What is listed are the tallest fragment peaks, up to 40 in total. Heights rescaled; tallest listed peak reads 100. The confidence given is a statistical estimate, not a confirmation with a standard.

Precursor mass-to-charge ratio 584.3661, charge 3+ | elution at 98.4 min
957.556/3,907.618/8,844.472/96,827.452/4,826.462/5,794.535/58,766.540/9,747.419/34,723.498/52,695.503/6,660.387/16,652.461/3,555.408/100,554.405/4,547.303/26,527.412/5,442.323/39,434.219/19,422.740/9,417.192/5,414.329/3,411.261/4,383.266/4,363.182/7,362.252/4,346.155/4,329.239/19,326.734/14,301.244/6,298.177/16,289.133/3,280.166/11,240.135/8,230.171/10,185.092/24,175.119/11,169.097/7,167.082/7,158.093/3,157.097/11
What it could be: {"[TMT6plex]-VILPAALPSIIAGMR": 0.99}
Mods: a TMT 6/10/11-plex tag on the N-terminus
Formula: C78[13C]4H144N19[15N]O19S
Calculated monoisotopic mass: 1750.0742 Da
Neutral mass: 1750.076 Da
Peak identities:
mz,ion
555.408,b3
844.472,y8
794.535,b6
723.498,b5
442.323,b2
747.419,y7
547.303,y5
185.092,int(PS)
329.239,b1
434.219,y4
298.177,int(LPS)
660.387,y6
175.119,y1
157.097,int(PS-CO)
280.166,int(LPS-H2O)
230.171,tag ion
766.540,a6
422.740,y8 2+
907.618,b7
240.135,int(PAA)
167.082,int(PS-H2O)
363.182,y3
169.097,int(PA)
301.244,a1
695.503,a5
826.462,y8-H2O
417.192,y4-NH3
527.412,a3
411.261,int(LPSI)
827.452,y8-NH3
346.155,y3-NH3
957.556,y9
652.461,b4
158.093,y1-NH3
289.133,y2-NH3
414.329,a2

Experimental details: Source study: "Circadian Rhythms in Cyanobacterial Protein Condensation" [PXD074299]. Source species: Synechococcus elongatus PCC 7942 = FACHB-805. The proteins had been digested by trypsin. The instrument in this experiment was Orbitrap Fusion Lumos; ions were fragmented by HCD.